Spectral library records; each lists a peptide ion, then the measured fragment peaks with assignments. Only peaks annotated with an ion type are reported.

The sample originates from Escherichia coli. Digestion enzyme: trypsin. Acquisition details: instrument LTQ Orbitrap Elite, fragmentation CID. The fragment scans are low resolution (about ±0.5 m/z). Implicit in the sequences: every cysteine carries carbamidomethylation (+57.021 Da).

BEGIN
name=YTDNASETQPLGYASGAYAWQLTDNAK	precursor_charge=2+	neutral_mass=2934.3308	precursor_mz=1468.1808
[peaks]
m/z 548.23, Int. 103 "y5"
m/z 661.32, Int. 95 "y6"
m/z 772.26, Int. 56 "y7-NH3"
m/z 789.45, Int. 94 "y7"
m/z 790.41, Int. 54 "y7 M+1"
m/z 865.35, Int. 39 "b8-NH3"
m/z 957.48, Int. 50 "y8-H2O"
m/z 975.32, Int. 283 "y8"
m/z 976.50, Int. 82 "y8 M+1"
m/z 992.36, Int. 96 "b9-H2O"
m/z 1010.29, Int. 123 "b9"
m/z 1046.45, Int. 239 "y9"
m/z 1047.52, Int. 90 "y9 M+1"
m/z 1202.50, Int. 62 "b11-H2O"
m/z 1209.46, Int. 190 "y10"
m/z 1210.44, Int. 169 "y10 M+1"
m/z 1221.63, Int. 39 "y23++"
m/z 1280.64, Int. 77 "y11"
m/z 1337.63, Int. 247 "y12"
m/z 1338.70, Int. 97 "y12 M+1"
m/z 1407.63, Int. 38 "y13-NH3"
m/z 1424.53, Int. 539 "y13"
m/z 1425.60, Int. 263 "y13 M+1"
m/z 1440.58, Int. 115 "b13"
m/z 1441.70, Int. 68 "b13 M+1"
m/z 1494.64, Int. 61 "b14-NH3"
m/z 1495.52, Int. 329 "y14"
m/z 1496.56, Int. 182 "y14 M+1"
m/z 1658.54, Int. 140 "y15"
m/z 1715.66, Int. 293 "y16"
m/z 1716.76, Int. 287 "y16 M+1"
m/z 1726.78, Int. 105 "b17"
m/z 1871.77, Int. 44 "b18-H2O"
m/z 1925.75, Int. 999 "y18"
m/z 1926.75, Int. 985 "y18 M+1"
m/z 1960.79, Int. 41 "b19"
m/z 1961.85, Int. 59 "b19 M+1"
END
ID confidence: confident